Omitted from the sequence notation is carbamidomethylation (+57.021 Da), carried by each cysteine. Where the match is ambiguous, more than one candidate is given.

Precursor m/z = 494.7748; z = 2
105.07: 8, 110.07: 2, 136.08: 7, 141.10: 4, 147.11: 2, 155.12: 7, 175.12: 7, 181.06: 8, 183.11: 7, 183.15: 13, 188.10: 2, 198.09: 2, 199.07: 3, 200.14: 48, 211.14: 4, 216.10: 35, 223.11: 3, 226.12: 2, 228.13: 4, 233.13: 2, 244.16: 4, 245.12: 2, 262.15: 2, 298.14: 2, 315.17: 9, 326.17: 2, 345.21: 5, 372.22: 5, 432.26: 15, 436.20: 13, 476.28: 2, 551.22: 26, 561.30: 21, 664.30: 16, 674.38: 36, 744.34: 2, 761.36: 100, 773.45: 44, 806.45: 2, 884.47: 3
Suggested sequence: SQVIEGISR
How sure: very strong, 99%
Monoisotopic mass: 987.5349 Da | Precursor error: +0.1 ppm | Matched intensity: 37% | Bond coverage: 6 of 8 | Observed mass: 987.535 Da | Stretches of unproven order: S1-Q2, G6-I7
Ions assigned:
175.12  y1
188.10  a2
198.09  b2-H2O
199.07  b2-NH3
216.10  b2
245.12  y2-NH3
262.15  y2
298.14  b3-NH3
315.17  b3
432.26  y4
561.30  y5
674.38  y6
773.45  y7

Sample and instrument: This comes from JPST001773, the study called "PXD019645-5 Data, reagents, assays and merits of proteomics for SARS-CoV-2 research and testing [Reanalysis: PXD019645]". Digestion was done with trypsin. What were the spectra measured on? Orbitrap Fusion Lumos.